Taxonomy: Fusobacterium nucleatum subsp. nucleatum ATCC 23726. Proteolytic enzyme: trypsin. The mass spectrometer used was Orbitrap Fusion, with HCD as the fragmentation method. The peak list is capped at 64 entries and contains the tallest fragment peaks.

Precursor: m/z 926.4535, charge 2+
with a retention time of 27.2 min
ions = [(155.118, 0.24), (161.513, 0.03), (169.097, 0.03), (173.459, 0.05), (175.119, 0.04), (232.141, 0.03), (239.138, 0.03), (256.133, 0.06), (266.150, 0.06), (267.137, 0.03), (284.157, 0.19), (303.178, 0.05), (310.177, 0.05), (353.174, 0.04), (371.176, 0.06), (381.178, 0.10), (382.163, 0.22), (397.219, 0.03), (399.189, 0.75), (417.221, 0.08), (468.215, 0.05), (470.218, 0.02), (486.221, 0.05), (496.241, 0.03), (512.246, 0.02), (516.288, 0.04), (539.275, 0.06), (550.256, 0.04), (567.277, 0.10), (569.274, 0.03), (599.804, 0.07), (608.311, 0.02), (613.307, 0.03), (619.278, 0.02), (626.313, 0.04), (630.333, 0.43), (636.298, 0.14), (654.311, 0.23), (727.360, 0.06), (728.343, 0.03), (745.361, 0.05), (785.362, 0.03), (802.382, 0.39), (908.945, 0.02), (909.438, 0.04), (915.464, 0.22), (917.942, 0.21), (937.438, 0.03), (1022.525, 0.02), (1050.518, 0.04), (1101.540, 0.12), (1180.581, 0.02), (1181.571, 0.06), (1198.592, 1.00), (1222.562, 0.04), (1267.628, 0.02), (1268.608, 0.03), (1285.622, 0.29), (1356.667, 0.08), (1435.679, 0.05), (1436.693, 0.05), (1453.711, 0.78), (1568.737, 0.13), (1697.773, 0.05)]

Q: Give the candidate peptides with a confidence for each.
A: {"(+26.02)-KEDPASPWLGDNVNAGR": "90%"}

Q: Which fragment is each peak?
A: 175.119 is y1, 232.141 is y2, 303.178 is y3, 417.221 is y4, 516.288 is y5, 630.333 is y6, 745.361 is y7, 802.382 is y8, 915.464 is y9, 1101.540 is y10, 1198.592 is y11, 599.804 is y11^2, 1285.622 is y12, 1356.667 is y13, 1453.711 is y14, 727.360 is y14^2, 1568.737 is y15, 1697.773 is y16, 155.118 is b1, 284.157 is b2, 399.189 is b3, 496.241 is b4, 567.277 is b5, 654.311 is b6, 937.438 is b8, 1050.518 is b9, 1222.562 is b11, 1435.679 is b13, 613.307 is y6-NH3, 728.343 is y7-NH3, 785.362 is y8-NH3, 1180.581 is y11-H2O, 1181.571 is y11-NH3, 1267.628 is y12-H2O, 1268.608 is y12-NH3, 1436.693 is y14-NH3, 266.150 is b2-H2O, 267.137 is b2-NH3, 381.178 is b3-H2O, 382.163 is b3-NH3, 550.256 is b5-NH3, 636.298 is b6-H2O, 626.313 is a6, 1022.525 is a9, 917.942 is p-NH3^2, 169.097 is int. PA, 569.274 is int. PWLGD